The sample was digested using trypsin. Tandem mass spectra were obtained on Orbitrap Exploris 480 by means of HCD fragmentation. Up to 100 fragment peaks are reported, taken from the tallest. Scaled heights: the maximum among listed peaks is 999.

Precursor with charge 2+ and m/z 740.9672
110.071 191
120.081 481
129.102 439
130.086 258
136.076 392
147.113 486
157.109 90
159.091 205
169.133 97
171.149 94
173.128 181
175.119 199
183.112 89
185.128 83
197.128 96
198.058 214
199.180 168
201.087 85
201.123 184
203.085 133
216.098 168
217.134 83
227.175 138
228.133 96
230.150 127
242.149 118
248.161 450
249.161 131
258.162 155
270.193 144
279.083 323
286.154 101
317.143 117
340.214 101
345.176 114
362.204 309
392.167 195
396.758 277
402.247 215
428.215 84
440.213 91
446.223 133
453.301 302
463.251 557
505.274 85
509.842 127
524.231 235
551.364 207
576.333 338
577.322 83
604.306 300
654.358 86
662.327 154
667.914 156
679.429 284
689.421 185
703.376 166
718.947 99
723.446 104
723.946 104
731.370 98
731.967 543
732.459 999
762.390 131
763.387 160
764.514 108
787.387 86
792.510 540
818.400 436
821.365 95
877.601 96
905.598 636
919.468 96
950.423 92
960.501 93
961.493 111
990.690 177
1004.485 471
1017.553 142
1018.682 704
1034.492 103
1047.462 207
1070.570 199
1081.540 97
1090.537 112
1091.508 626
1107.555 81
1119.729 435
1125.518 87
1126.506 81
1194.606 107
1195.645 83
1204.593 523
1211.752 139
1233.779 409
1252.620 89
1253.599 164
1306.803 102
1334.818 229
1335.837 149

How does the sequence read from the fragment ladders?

With m/z 740.9672 and charge 2+, the precursor has a neutral mass of 1479.920 Da.

The y ions, taken from the C-terminus, build up from water plus a proton (19.018):
y1 147.113: +128.095 = K
y2 248.161: +101.048 = T
y3 362.204: +114.043 = N
y4 463.251: +101.047 = T
y5 576.333: +113.082 = L/I
y6 689.421: +113.088 = L/I
y 1211.752: +522.331 = a gap of unknown composition
Step from the final y ion to the whole peptide (MH+): 269.18 = maybe L/I + R; order not shown

Stepping through the b ions from the N-terminus, beginning from a proton (1.007):
b2 270.193: +269.186 = maybe L/I + R; order not shown
b 551.364: +281.171 = a gap of unknown composition
b 679.429: +128.065 = Q
b 792.510: +113.081 = L/I
b 905.598: +113.088 = L/I
b 1018.682: +113.084 = L/I
b 1119.729: +101.047 = T
b 1233.779: +114.050 = N
b 1334.818: +101.039 = T
Delta mass, final b ion to full peptide (MH+ minus water): 128.10 = K

That gives [gap 269.186][gap 281.171]QLLLTNTK; these steps do not settle the rest. Each L may be isoleucine.

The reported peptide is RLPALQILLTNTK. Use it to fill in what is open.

RL accounts for the 269.186 gap (calc. 269.185).
PAL accounts for the 281.171 gap (calc. 281.174).
The whole peptide comes to 1479.914 Da, against 1479.920 measured.

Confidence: near certain, 99%
Ion assignments: 129.10 [y1-H2O], 130.09 [y1-NH3], 147.11 [y1], 185.13 [int AL], 199.18 [int IL-CO], 216.10 [int TN], 227.18 [int IL], 230.15 [y2-H2O], 242.15 [int LQ], 248.16 [y2], 270.19 [b2], 317.14 [int TNT], 340.21 [b6++], 345.18 [y3-NH3], 362.20 [y3], 396.76 [b7++], 446.22 [y4-NH3], 453.30 [b8++], 463.25 [y4], 509.84 [b9++], 551.36 [b5], 576.33 [y5], 667.91 [b12++], 679.43 [b6], 689.42 [y6], 731.97 [precursor-H2O++], 732.46 [precursor-NH3++], 764.51 [a7], 792.51 [b7], 877.60 [a8], 905.60 [b8], 990.69 [a9], 1018.68 [b9], 1119.73 [b10], 1211.75 [y11], 1233.78 [b11], 1306.80 [y12-H2O], 1334.82 [b12]